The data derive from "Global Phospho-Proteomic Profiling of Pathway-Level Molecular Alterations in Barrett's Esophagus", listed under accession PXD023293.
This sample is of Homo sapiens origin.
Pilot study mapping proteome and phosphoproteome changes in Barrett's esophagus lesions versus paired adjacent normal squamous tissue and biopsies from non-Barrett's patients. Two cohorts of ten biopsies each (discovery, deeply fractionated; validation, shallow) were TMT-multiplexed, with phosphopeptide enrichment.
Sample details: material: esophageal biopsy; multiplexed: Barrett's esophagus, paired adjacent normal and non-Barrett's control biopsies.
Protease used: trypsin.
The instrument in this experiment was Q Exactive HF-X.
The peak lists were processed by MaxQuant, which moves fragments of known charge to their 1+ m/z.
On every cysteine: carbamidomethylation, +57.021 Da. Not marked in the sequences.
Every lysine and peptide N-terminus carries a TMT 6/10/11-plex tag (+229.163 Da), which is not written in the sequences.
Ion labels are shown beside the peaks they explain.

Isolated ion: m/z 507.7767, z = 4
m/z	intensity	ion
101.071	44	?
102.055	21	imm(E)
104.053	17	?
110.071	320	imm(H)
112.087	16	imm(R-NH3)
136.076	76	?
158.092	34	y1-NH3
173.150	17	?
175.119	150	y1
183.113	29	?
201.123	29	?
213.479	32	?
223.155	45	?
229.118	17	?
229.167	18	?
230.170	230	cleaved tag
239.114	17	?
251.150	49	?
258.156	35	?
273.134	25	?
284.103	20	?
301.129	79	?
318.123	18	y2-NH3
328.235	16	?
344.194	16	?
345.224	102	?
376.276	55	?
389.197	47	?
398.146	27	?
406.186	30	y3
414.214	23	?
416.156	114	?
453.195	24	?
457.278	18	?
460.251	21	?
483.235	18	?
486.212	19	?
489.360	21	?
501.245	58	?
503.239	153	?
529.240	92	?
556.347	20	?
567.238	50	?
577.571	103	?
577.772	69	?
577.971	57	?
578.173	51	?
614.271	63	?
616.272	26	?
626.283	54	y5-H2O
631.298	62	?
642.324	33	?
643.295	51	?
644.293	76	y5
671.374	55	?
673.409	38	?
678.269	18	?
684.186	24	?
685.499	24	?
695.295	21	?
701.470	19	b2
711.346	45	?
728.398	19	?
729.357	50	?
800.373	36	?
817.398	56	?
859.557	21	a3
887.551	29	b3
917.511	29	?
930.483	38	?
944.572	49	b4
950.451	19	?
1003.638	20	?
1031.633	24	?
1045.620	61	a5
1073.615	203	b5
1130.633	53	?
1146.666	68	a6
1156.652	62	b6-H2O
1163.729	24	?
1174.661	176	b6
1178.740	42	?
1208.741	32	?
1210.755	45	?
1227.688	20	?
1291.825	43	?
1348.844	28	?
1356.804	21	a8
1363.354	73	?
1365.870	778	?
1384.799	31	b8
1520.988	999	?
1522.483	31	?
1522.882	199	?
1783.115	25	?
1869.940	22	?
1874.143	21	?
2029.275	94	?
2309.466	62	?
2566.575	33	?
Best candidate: NKWGETPLHTACR, confident, 99%
Mods: only the fixed ones
Elemental formula: C83[13C]8H144N24[15N]2O24S
Calculated mass: 2027.0777 Da
Error: +0.0 ppm
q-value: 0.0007
Protein's organism: Homo sapiens
Observed mass: 2027.078 Da
Order taken from the database: N1-K2, P7-L8, H9-T10, A11-C12